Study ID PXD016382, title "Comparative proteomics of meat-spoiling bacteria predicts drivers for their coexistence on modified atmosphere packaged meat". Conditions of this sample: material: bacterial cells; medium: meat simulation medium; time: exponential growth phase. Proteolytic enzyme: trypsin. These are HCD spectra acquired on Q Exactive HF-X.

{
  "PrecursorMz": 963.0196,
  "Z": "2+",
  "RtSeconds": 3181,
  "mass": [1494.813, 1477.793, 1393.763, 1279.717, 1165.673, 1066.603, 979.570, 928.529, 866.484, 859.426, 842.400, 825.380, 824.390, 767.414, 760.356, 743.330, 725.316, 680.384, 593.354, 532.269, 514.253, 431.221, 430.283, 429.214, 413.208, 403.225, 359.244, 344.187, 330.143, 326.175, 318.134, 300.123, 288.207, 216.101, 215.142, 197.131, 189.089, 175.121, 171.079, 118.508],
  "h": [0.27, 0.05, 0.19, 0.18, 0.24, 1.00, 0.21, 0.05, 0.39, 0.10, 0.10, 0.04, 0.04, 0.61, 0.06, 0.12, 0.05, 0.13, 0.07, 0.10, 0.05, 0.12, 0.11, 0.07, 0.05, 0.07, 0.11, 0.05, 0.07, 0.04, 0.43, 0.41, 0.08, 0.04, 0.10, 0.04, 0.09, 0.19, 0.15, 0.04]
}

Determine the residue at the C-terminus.
Arginine, symbol R.

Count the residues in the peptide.
18 residues in total.

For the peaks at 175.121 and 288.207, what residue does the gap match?
That is a gap of 113.086, so it matches leucine or isoleucine (L/I) (residue mass 113.084).

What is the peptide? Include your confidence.
1. STEITNNVSLVSSYAAIR - 99%

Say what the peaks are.
1066.603,y10
767.414,y7
318.134,b3
300.123,b3-H2O
866.484,y8
1494.813,y14
1165.673,y11
979.570,y9
1393.763,y13
175.121,y1
1279.717,y12
171.079,b2-H2O
680.384,y6
431.221,b4
743.330,b7-NH3
359.244,y3
430.283,y4
859.426,b8
842.400,b8-NH3
215.142,IT internal
532.269,b5
189.089,b2
288.207,y2
403.225,a4
593.354,y5
330.143,TNN internal
429.214,TNNV internal
760.356,b7
514.253,b5-H2O
413.208,b4-H2O
344.187,TEI internal
1477.793,y14-NH3
216.101,TN internal
326.175,TEI-H2O internal
197.131,IT-H2O internal

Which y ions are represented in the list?
y1, y2, y3, y4, y5, y6, y7, y8, y9, y10, y11, y12, y13 and y14.

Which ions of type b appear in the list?
b2, b3, b4, b5, b7 and b8.

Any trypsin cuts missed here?
Count: 0.